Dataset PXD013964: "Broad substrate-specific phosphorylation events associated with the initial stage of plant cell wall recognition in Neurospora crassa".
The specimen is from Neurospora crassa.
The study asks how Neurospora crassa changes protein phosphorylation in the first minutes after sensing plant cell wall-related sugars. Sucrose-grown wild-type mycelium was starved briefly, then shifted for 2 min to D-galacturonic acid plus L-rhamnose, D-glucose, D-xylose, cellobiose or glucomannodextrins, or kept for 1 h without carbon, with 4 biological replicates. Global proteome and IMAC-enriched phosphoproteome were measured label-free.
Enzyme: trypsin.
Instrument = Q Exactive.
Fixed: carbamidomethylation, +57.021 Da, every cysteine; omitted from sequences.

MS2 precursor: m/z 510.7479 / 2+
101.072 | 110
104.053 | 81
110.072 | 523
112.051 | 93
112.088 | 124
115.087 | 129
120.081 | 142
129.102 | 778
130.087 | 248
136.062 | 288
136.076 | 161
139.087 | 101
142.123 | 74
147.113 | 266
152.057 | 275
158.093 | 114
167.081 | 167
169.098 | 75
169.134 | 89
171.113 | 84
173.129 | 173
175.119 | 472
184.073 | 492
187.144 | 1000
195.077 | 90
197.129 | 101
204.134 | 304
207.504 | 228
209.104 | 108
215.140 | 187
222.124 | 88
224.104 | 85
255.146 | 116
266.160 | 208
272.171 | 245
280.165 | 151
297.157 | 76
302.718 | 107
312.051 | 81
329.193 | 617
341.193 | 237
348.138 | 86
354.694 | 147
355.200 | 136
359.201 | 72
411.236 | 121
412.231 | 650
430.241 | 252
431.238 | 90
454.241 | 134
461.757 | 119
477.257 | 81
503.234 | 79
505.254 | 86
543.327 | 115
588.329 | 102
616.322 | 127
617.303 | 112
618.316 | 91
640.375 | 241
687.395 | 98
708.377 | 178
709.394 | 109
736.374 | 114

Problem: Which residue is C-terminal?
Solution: Glycine, symbol G.

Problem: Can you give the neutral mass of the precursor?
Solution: Using (m/z − 1.00728) × 2, the mass is 1019.481 Da.

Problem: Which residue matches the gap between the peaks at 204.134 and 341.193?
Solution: For a gap of 137.059, the match is histidine (H), with residue mass 137.059.

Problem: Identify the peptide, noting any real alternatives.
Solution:
1. TLS[Phospho]NLAHKG (99%)

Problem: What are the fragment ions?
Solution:
| m/z | ion |
|---|---|
| 204.134 | y2 |
| 341.193 | y3 |
| 412.231 | y4 |
| 215.140 | b2 |
| 708.377 | y7-H3PO4 |
| 354.694 | y7-H3PO4^2+ |
| 411.236 | y8-H3PO4^2+ |
| 197.129 | b2-H2O |
| 187.144 | a2 |
| 461.757 | parent-H3PO4^2+ |
| 110.072 | immonium H |

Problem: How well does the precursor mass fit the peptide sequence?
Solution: Since the calculated m/z is 510.7473, the error works out to +1.1 ppm.

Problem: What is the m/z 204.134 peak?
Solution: m/z 204.134 is labelled y2, which refers to the last 2 residues (KG), charge 1+.

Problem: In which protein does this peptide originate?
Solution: Uncharacterized protein (NCU04249, Q1K7J1), residues 146 to 154.